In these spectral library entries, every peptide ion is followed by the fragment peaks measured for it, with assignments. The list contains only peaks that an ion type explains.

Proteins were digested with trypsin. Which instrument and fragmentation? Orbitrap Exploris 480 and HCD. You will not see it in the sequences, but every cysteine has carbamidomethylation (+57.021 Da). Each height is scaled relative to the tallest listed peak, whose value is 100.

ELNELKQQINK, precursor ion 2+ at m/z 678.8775
101.071	6	imm. Q
102.055	9	a1
129.102	83	y1-H2O
130.086	14	y1-NH3
147.113	38	y1
215.139	71	a2
225.123	15	b2-H2O
226.082	5	internal NE-H2O
228.134	6	internal LN
243.133	21	b2
244.092	25	internal NE
244.129	18	y2-NH3
261.155	75	y2
339.165	28	b3-H2O
357.175	23	b3
374.240	16	y3
468.206	21	b4-H2O
485.271	6	y4-NH3
486.218	24	b4
491.787	5	y8-H2O++
498.305	11	internal LKQQ
502.298	15	y4
549.301	10	y9-NH3++
557.814	52	y9++
571.308	6	a5
581.292	7	b5-H2O
599.303	10	b5
613.334	16	y5-NH3
614.360	48	y10++
630.356	31	y5
669.872	100	precursor-H2O++
758.452	54	y6
837.447	14	b7-H2O
855.461	16	b7
871.534	43	y7
965.506	11	b8-H2O
983.521	24	b8
1000.578	24	y8
1078.591	8	b9-H2O
1079.581	9	b9-NH3
1096.601	20	b9
1097.598	21	y9-NH3
1114.623	43	y9
1193.614	6	b10-NH3
1210.643	9	b10
Probability: 99%

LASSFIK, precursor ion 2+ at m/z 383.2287
120.081	42	imm. F
129.102	31	y1-H2O
130.086	13	y1-NH3
147.113	30	y1
157.133	79	a2
159.077	2	internal AS
185.128	34	b2
207.113	2	internal SF-CO
233.164	8	internal FI-CO
235.108	3	internal SF
242.187	2	y2-H2O
244.165	9	a3
260.197	19	y2
261.158	3	internal FI
304.129	21	internal SSF-H2O
322.140	19	internal SSF
374.223	4	precursor-H2O++
393.176	8	internal ASSF
435.225	4	internal SSFI
478.267	5	a5
488.247	3	b5-H2O
494.300	9	y4
506.260	3	b5
563.313	6	y5-H2O
581.329	94	y5
634.356	14	y6-H2O
652.366	100	y6
Probability: 98%

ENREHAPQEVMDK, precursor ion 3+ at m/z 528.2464
102.055	14	a1
110.071	18	imm. H
129.102	100	y1-H2O
130.086	19	y1-NH3
147.112	34	y1
244.129	16	y2-H2O
262.140	13	y2
324.646	14	b5-H2O++
333.650	50	b5++
369.169	31	b6++
423.704	67	y7++
546.246	24	b9++
595.781	14	b10++
621.289	15	y5
666.300	26	b5
709.338	18	a6
727.350	14	y12++
727.845	15	y12++ iso1
737.330	44	b6
846.399	43	y7
Probability: 99%

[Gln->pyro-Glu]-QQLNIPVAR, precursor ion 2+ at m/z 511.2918
101.071	5	imm. Q
175.119	14	y1
212.102	6	a2
240.098	25	b2
246.155	6	y2
325.188	7	a3
345.225	6	y3
353.181	13	b3
439.230	5	a4
442.277	100	y4
467.224	13	b4
555.362	15	y5
580.306	11	b5
669.405	22	y6
776.433	17	b7
782.492	7	y7
Probability: 99%